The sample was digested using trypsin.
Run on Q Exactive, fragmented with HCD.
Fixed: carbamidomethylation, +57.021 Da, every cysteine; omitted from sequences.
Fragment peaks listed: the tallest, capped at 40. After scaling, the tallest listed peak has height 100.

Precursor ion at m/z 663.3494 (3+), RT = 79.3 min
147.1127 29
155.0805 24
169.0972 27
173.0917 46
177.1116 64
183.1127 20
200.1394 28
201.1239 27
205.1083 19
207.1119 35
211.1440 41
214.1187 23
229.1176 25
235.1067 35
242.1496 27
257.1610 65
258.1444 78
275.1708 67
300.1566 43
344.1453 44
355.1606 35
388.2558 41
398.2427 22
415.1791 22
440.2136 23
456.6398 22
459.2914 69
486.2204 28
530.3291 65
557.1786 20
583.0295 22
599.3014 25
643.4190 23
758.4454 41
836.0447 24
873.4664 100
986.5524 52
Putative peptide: GGVEAYASGPLIDDIAAIQK (99%)
Modifications: none
Chemical formula: C88H142N22O30
Precursor error: +0.1 ppm
Matched intensity: 70%
Peak labels:
147.1127	y1
155.0805	int GP
201.1239	int VE-CO
207.1119	int AY-CO
211.1440	int PL
214.1187	b3
229.1176	int VE
235.1067	int AY
242.1496	int IQ
257.1610	y2-H2O
258.1444	y2-NH3
275.1708	y2
300.1566	int VEA
344.1453	int IDD
388.2558	y3
415.1791	int DDIA
459.2914	y4
530.3291	y5
643.4190	y6
758.4454	y7
873.4664	y8
986.5524	y9